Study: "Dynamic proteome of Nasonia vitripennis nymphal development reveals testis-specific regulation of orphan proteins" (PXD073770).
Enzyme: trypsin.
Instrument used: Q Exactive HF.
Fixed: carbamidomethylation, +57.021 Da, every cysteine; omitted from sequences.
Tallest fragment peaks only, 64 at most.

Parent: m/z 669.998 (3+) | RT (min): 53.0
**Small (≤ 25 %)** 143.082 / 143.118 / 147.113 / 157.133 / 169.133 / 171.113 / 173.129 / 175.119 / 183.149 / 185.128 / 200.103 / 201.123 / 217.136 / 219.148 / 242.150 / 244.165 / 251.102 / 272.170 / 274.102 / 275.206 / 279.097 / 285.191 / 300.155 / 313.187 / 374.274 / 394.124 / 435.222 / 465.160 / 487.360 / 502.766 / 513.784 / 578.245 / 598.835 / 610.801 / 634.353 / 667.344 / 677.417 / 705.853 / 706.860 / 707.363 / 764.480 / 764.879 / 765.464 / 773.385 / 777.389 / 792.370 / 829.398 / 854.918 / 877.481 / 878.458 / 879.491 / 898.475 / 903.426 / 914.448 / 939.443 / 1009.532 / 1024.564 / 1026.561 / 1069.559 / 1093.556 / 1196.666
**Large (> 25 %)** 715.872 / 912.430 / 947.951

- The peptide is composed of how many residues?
  Length: 18 residues.

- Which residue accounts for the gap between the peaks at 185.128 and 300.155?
  Gap: 115.027 | Match: aspartate (D) | Residue mass: 115.027

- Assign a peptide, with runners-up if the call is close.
  IADYDPLSEARPSPYSAR
Match confidence: 99%

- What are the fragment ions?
  157.133 [a(2)], 173.129 [int. LS-CO], 175.119 [y(1)], 185.128 [b(2)], 201.123 [int. LS], 251.102 [int. YS], 279.097 [int. DY], 300.155 [b(3)], 394.124 [int. DYD], 465.160 [int. ADYD], 502.766 [y(9)^2], 578.245 [b(5)], 610.801 [y(11)^2], 667.344 [y(12)^2], 706.860 [y(13)-H2O^2], 707.363 [y(13)-NH3^2], 715.872 [y(13)^2], 764.879 [y(14)-NH3^2], 773.385 [y(14)^2], 777.389 [y(7)], 829.398 [b(15)-H2O^2], 854.918 [y(15)^2], 903.426 [y(16)-H2O^2], 912.430 [y(16)^2], 939.443 [y(17)-NH3^2], 947.951 [y(17)^2]
Likely co-fragmented peptide: AAGIFDNYIVKK (2+), giving 143.082 [b(2)], 147.113 [y(1)], 200.103 [b(3)], 275.206 [y(2)], 313.187 [b(4)], 374.274 [y(3)], 487.360 [y(4)], 879.491 [y(7)], 1026.561 [y(8)], 1196.666 [y(10)]